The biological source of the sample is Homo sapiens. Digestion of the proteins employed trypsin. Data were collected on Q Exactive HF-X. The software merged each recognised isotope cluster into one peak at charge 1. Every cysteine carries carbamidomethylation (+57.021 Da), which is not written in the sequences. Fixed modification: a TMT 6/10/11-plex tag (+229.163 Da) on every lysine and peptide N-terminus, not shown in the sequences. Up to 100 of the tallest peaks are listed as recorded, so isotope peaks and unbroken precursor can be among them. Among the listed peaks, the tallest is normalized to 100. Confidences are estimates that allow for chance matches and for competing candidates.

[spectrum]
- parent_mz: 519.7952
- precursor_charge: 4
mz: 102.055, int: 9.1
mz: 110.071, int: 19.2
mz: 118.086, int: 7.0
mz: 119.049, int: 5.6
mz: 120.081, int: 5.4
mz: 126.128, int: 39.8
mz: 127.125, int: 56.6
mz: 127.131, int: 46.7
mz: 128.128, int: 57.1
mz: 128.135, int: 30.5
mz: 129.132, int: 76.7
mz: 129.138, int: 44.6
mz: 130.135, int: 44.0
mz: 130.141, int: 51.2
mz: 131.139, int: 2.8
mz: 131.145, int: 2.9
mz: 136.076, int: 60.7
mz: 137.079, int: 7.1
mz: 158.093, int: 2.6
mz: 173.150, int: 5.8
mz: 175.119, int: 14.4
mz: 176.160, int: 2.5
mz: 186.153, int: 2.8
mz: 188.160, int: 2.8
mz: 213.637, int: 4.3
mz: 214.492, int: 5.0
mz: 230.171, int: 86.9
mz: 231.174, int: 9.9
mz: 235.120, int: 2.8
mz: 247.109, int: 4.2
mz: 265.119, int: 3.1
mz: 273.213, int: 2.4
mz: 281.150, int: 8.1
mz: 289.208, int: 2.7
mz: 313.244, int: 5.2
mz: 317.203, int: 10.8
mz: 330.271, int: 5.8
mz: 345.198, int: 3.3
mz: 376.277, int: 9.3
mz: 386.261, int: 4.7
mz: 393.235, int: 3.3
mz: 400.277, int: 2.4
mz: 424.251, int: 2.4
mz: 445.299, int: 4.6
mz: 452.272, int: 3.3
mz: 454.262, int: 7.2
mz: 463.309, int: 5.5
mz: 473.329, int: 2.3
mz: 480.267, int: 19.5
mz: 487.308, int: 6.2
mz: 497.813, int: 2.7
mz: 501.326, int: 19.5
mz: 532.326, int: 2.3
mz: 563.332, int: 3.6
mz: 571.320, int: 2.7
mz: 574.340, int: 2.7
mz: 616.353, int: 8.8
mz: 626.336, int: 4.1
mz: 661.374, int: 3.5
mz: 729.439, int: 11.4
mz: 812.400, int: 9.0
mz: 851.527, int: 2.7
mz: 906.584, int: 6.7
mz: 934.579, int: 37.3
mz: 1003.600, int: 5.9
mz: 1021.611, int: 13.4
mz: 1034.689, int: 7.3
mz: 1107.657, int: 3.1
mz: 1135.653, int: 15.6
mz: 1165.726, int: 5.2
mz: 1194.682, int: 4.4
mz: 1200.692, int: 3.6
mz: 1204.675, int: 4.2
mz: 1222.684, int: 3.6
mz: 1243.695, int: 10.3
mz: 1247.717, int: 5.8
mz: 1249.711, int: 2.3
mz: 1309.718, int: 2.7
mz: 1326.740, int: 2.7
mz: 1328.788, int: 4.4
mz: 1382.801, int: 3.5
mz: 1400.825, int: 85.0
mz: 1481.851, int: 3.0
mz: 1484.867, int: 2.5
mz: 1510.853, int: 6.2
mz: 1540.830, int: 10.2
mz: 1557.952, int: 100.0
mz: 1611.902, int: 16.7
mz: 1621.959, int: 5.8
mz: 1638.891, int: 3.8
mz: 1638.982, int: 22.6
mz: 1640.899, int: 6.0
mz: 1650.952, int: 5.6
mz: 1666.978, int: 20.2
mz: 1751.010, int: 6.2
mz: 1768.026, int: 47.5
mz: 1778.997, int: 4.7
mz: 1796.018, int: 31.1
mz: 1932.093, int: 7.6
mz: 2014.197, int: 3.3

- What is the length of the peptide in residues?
  A total of 12 residues.

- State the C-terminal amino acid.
  Valine (V).

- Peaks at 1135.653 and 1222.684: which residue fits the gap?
  They sit 87.031 apart, and that matches serine (S) (residue mass 87.032).

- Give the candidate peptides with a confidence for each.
  SYPKSNSSKEYV, probability 99%

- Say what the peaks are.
  imm(E) 102.055, y1 118.086, tag reporter 126.128, tag reporter 127.125, tag reporter 127.131, tag reporter 128.128, tag reporter 128.135, tag reporter 129.132, tag reporter 129.138, tag reporter 130.135, tag reporter 130.141, tag reporter 131.139, tag reporter 131.145, imm(Y) 136.076, imm(Y) isotope 137.079, tag ion 230.171, tag ion isotope 231.174, y2 281.150, a1 289.208, b1 317.203, a2 452.272, b2 480.267, internal-SSK 532.326, internal-SKE 574.340, internal-SSKE 661.374, a4 906.584, b4 934.579, b5-H2O 1003.600, b5 1021.611, a6 1107.657, b6 1135.653, b7-H2O 1204.675, b7 1222.684, b8 1309.718, y9-H2O 1481.851, a9 1638.982, b9 1666.978, a10 1768.026, b10-NH3 1778.997, b10 1796.018